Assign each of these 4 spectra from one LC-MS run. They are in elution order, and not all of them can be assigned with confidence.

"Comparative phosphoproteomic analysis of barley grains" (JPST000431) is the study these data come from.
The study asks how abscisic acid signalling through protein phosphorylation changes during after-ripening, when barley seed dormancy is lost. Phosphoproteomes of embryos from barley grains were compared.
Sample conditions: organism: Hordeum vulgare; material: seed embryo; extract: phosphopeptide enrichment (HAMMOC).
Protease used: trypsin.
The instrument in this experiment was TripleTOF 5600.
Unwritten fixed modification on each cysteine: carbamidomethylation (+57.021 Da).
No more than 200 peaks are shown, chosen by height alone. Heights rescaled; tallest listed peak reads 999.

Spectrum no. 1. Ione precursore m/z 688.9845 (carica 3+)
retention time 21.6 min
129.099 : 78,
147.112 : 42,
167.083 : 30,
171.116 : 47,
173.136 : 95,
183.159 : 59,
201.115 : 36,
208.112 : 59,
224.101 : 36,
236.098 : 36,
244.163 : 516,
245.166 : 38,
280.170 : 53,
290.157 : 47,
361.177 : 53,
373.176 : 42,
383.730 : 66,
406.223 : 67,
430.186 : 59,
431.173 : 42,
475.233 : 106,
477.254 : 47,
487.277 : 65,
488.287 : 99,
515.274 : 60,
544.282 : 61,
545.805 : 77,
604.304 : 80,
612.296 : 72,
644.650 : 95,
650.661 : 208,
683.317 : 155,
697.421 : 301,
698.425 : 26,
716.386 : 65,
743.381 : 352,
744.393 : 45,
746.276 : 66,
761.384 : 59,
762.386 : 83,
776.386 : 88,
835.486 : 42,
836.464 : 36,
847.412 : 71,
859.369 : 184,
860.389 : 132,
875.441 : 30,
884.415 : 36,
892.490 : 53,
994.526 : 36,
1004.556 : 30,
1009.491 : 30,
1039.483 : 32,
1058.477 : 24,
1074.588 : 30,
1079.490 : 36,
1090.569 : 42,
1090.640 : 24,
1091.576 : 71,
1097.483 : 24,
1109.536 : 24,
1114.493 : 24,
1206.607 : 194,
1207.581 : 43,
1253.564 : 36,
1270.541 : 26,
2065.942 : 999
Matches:
  LSSS[Phospho]PHGIPTGSS[Phospho]PIGSVPK 45%
  LS[Phospho]SSPHGIPTGSS[Phospho]PIGSVPK 15%
  LSS[Phospho]SPHGIPTGSS[Phospho]PIGSVPK 15%
  LSSS[Phospho]PHGIPTGS[Phospho]SPIGSVPK 5%
These differ only in where the modification sits.
Annotated peaks under the best match:
ion	m/z
y1	147.112
y2	244.163
y5	487.277
y7	697.421
y11	1109.536
b7	746.276
b8	859.369
b8²⁺	430.186
b11	1114.493
y8-H3PO4²⁺	383.730
b8-H3PO4	761.384
b13-H3PO4	1270.541
precursor-NH3³⁺	683.317
y2 M+1	245.166
y7 M+1	698.425

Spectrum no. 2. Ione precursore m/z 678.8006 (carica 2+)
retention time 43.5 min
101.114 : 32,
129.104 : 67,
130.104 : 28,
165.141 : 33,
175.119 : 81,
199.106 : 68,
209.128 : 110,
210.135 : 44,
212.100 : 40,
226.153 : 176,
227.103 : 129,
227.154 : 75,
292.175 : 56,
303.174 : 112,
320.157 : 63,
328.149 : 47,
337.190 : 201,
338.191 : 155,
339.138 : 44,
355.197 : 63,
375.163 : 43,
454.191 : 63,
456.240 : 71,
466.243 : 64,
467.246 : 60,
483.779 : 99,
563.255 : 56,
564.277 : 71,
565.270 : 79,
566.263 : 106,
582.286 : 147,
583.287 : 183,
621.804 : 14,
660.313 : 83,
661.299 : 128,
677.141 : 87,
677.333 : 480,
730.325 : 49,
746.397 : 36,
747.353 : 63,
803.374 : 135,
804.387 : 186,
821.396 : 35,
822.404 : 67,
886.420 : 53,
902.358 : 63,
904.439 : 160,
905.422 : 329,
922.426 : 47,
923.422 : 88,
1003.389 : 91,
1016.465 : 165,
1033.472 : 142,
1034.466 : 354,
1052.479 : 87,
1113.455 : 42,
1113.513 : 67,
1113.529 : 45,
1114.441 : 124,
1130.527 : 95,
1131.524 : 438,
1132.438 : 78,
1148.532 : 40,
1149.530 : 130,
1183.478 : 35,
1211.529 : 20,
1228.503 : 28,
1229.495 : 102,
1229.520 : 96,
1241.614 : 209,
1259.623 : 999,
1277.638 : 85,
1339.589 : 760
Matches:
  KPETGS[Phospho]PNYQR 95%
Mass error: -0.3 ppm
Annotated peaks:
ion	m/z
y1	175.119
y2	303.174
y3	466.243
y10	1228.503
b2	226.153
b3	355.197
b4	456.240
y4-NH3	563.255
y5-NH3	660.313
y7-H3PO4	803.374
y8-H3PO4	904.439
y9-H3PO4	1033.472
y9-H2O	1113.455
y9-NH3	1114.441
y10-H3PO4	1130.527
b2-NH3	209.128
b3-H2O	337.190
b6-H3PO4	582.286
internal PET	328.149
internal PNY	375.163

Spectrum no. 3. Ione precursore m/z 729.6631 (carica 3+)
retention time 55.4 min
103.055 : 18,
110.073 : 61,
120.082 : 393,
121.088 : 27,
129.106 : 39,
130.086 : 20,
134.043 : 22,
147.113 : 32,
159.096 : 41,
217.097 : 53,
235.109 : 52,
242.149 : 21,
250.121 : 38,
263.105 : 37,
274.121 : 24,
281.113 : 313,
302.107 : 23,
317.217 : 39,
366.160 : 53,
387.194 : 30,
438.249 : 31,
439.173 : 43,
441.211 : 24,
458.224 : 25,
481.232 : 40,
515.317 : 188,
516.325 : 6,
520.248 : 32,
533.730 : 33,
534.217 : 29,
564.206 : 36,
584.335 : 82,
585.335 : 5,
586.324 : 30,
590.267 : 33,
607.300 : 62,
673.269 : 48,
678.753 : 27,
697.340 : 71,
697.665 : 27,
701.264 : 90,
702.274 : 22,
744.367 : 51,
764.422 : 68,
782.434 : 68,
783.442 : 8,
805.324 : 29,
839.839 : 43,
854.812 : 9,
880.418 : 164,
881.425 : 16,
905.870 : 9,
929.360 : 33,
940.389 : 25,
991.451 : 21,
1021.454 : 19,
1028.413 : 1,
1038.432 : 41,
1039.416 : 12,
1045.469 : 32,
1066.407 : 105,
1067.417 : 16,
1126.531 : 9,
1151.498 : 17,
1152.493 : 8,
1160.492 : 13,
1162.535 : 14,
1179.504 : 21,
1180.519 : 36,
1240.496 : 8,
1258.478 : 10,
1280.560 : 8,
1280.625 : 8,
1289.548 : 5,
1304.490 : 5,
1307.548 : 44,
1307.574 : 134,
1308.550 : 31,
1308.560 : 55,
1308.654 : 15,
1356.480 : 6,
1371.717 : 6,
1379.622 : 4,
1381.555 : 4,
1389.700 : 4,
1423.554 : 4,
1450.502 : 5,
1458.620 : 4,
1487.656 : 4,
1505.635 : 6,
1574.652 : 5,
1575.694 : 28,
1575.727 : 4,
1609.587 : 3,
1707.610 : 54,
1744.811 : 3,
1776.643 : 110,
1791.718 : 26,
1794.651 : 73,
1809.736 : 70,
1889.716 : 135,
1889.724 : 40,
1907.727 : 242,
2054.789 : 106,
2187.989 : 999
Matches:
  FDWDHPMHLQPTS[Phospho]PTAVK 95%
Mass error: +0.8 ppm
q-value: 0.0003
Annotated peaks:
ion	m/z
y1	147.113
y3	317.217
y5	515.317
y8	880.418
b2	263.105
b4	564.206
b5	701.264
b7	929.360
b8	1066.407
b9	1179.504
b9²⁺	590.267
b10	1307.574
b12	1505.635
y1-NH3	130.086
y6-H3PO4	584.335
y8-H3PO4	782.434
y9-NH3	991.451
b10-H2O	1289.548
b12-H2O	1487.656
a2	235.109
a5	673.269
internal HPM	366.160
internal WDH	439.173
internal PMHLQ	607.300
imm. H	110.073
imm. F	120.082
y5 M+1	516.325
y6-H3PO4 M+1	585.335
y8-H3PO4 M+1	783.442
y8 M+1	881.425
b8 M+1	1067.417

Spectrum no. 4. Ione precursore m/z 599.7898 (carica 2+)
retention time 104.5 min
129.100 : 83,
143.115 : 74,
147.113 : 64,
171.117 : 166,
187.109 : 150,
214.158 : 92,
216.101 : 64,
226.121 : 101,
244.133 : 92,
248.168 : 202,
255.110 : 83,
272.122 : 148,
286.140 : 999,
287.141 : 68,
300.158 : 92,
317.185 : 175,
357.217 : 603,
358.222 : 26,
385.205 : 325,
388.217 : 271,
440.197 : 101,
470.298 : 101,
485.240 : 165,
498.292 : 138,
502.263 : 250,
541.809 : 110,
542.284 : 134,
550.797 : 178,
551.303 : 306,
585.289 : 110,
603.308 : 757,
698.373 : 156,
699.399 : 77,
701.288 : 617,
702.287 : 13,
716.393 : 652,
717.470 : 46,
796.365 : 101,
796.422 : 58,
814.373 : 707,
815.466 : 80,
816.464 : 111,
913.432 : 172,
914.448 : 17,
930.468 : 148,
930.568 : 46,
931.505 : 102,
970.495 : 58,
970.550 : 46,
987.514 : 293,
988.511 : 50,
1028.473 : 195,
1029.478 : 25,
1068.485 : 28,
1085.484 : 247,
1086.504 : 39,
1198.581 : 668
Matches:
  LGDVLTNAST[Phospho]K 60%
  LGDVLTNAS[Phospho]TK 40%
These differ only in where the modification sits.
Annotated peaks under the best match:
ion	m/z
y1	147.113
y6	701.288
y7	814.373
y8	913.432
y9	1028.473
y10	1085.484
b3	286.140
b4	385.205
b5	498.292
y3-H3PO4	317.185
y4-H3PO4	388.217
y5-H3PO4	502.263
y6-H3PO4	603.308
y7-H3PO4	716.393
y7-H2O	796.365
y8-H3PO4	815.466
y10-H3PO4	987.514
a2	143.115
a5	470.298
precursor-H3PO4²⁺	550.797
internal GDV	272.122
b3 M+1	287.141
y6 M+1	702.287
y10-H3PO4 M+1	988.511
y9 M+1	1029.478